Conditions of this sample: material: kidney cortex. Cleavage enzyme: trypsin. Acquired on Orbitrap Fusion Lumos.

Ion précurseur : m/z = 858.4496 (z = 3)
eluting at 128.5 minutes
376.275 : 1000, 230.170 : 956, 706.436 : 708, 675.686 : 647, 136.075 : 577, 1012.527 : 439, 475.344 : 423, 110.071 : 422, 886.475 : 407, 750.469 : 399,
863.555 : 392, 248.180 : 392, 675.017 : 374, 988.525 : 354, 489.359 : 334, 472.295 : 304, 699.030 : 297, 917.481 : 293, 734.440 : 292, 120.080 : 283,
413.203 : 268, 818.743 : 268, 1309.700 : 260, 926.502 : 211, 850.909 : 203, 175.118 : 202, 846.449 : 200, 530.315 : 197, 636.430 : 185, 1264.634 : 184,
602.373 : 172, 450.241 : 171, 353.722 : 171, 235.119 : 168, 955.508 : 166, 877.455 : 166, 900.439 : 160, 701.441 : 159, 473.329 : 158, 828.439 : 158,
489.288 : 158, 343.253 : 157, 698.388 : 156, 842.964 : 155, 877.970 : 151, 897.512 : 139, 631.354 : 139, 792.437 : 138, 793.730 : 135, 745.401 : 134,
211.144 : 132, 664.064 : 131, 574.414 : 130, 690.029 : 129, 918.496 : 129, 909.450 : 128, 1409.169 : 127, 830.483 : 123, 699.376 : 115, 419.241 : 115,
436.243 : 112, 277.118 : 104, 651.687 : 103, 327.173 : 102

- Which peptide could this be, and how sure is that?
  [TMT6plex]-NSVTGGTAAFEPSLDYC[Carbamidomethyl]VVK[TMT6plex] (confidence 99%)

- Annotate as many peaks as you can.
  120.08 (Imm-F), 136.08 (Imm-Y), 230.17 (intact tag), 376.28 (y(1)), 413.20 (int. PSLD), 475.34 (y(2)), 530.32 (b(3)), 574.41 (y(3)), 631.35 (b(4)), 734.44 (y(4)), 745.40 (b(6)), 828.44 (b(7)-H2O), 846.45 (b(7)), 897.51 (y(5)), 917.48 (b(8)), 988.53 (b(9)), 1012.53 (y(6)), 1264.63 (b(11)), 1309.70 (y(9))
Likely also present: [TMT6plex]-TTGIVM[Oxidation]DSGDGVTHTVPIYEGYALPHAILR, 4+, precursor 857.95. Ions: 175.12 (y(1)), 489.29 (b(3)), 602.37 (b(4)), 701.44 (b(5)), 706.44 (y(6))